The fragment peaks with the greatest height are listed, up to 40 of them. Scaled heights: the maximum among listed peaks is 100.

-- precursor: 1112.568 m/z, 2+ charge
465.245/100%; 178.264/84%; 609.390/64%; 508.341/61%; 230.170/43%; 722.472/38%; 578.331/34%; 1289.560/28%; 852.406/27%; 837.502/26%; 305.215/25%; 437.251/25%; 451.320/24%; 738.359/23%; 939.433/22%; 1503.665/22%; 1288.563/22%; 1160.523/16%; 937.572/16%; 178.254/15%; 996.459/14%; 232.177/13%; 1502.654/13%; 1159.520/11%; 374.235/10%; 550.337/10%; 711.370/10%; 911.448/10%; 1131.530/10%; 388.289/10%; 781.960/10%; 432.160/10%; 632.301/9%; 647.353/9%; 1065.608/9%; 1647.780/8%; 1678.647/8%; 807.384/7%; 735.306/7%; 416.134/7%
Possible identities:
  [+304.2071]-C[+57.0215]IC[+57.0215]NSGYEVDITGK[+304.2071] | 99%
Formula: C82[13C]14H156N20[15N]4O31S2; Intensity explained: 69%; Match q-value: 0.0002
Fragment annotation: 305.215 = cleaved tag; 437.251 = a1; 451.320 = y1; 465.245 = b1; 508.341 = y2; 550.337 = a2; 578.331 = b2; 609.390 = y3; 722.472 = y4; 738.359 = b3; 837.502 = y5; 852.406 = b4; 939.433 = b5; 996.459 = b6; 1065.608 = y7; 1131.530 = a7; 1159.520 = b7; 1160.523 = b7 13C; 1288.563 = b8; 1289.560 = b8 13C; 1502.654 = b10; 1503.665 = b10 13C

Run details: Derived from Mus musculus. Recorded for this sample: material: heart. For digestion, trypsin was used. Fragmentation by HCD; spectra measured on Orbitrap Fusion Lumos.